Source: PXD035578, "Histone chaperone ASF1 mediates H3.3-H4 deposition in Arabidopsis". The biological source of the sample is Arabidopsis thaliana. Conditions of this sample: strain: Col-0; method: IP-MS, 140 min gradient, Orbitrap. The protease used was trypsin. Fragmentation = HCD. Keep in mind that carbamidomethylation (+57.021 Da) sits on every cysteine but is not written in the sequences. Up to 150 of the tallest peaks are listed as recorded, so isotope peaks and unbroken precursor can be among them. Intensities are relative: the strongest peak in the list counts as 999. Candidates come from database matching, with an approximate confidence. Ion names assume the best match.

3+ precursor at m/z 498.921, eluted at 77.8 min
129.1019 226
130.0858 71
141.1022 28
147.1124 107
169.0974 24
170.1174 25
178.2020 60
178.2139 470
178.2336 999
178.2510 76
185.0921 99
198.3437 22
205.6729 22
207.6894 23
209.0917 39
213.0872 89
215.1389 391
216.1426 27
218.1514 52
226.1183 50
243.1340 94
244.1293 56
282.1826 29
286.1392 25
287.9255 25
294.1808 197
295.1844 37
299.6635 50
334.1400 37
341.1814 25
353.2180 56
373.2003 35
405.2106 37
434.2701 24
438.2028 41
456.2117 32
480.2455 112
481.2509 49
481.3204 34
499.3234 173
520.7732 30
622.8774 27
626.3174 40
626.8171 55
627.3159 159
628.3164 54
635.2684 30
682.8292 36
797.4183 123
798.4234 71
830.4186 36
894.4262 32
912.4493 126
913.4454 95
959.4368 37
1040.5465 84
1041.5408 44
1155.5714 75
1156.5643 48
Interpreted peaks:
ion	m/z
y1-H2O	129.1019
y1-NH3	130.0858
y1	147.1124
a2	215.1389
a2 iso1	216.1426
b2	243.1340
internal DGL	286.1392
y2	294.1808
y2 iso1	295.1844
internal FGE	334.1400
internal PDK	341.1814
y3-H2O	405.2106
internal PDKD	456.2117
y4	480.2455
y4 iso1	481.2509
y9^2	520.7732
internal PDKDGL	626.3174
y11^2	626.8171
y5	627.3159
y5 iso1	628.3164
y12-NH3^2	682.8292
y7	797.4183
y7 iso1	798.4234
y8-H2O	894.4262
y8	912.4493
y8 iso1	913.4454
y9	1040.5465
y9 iso1	1041.5408
y10	1155.5714
Candidates, best first:
1. IEPDKDGLFGEFK 0.99
Formula: C69H103N15O22
Calculated mass: 1493.7402 Da
Explained intensity: 47%
Bond coverage: 9 of 12
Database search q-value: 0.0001
Protein: Mediator-associated protein 2 (At5g64680, F4KF27)
Organism: Arabidopsis thaliana